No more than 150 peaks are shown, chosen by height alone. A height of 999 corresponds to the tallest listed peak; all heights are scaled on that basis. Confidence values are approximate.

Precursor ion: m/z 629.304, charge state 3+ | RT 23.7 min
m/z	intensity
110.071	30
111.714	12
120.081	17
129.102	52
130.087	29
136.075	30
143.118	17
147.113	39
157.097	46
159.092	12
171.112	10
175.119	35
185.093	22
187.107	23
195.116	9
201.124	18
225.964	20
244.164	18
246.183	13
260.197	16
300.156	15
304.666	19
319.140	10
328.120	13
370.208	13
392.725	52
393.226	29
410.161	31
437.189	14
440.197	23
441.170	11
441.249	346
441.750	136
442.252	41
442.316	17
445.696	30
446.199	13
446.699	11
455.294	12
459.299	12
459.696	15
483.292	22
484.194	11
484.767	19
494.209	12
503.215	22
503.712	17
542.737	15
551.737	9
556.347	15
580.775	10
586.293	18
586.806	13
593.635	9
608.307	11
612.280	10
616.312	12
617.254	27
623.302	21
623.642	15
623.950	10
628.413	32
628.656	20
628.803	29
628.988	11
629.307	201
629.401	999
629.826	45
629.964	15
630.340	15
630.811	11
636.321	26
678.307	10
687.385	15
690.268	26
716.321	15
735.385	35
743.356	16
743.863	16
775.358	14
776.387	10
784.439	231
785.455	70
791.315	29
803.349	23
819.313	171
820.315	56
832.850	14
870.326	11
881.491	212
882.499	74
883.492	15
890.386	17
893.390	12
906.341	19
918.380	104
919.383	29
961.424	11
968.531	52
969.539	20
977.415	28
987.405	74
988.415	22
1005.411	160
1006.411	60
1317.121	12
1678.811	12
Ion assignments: 129.102: y_1-H2O | 130.087: y_1-NH3 | 147.113: y_1 | 157.097: SP-CO internal | 185.093: SP internal | 187.107: VS internal | 246.183: y_2 | 392.725: y_7++ | 393.226: y_7++ 13C | 410.161: b_7++ | 440.197: PPMN internal | 441.249: y_8++ | 441.750: y_8++ 13C | 442.252: y_8++ 13C2 | 459.696: b_8++ | 484.767: y_9++ | 494.209: b_9-H2O++ | 503.215: b_9++ | 542.737: b_10-H2O++ | 551.737: b_10++ | 556.347: y_5 | 623.302: precursor-H2O+++ | 623.642: precursor-H2O+++ 13C | 629.307: precursor+++ | 636.321: PPMNPV internal | 687.385: y_6 | 690.268: b_6 | 784.439: y_7 | 791.315: a_7 | 819.313: b_7 | 820.315: b_7 13C | 881.491: y_8 | 882.499: y_8 13C | 890.386: a_8 | 918.380: b_8 | 919.383: b_8 13C | 968.531: y_9 | 969.539: y_9 13C | 977.415: a_9 | 987.405: b_9-H2O | 988.415: b_9-H2O 13C | 1005.411: b_9 | 1006.411: b_9 13C
Peptide candidates:
- SDSRDEEVSPPMNPVVK, confident
Chemical formula: C78H128N22O30S
Backbone bonds with an ion: 9 of 16
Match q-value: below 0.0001

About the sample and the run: The sample was prepared from Scophthalmus maximus. The sample: material: liver lipid droplets; time: 48 hours post-injection; treatment: PBS injection (control). The peptides result from digestion with trypsin. Instrument and fragmentation method: Q Exactive HF, HCD.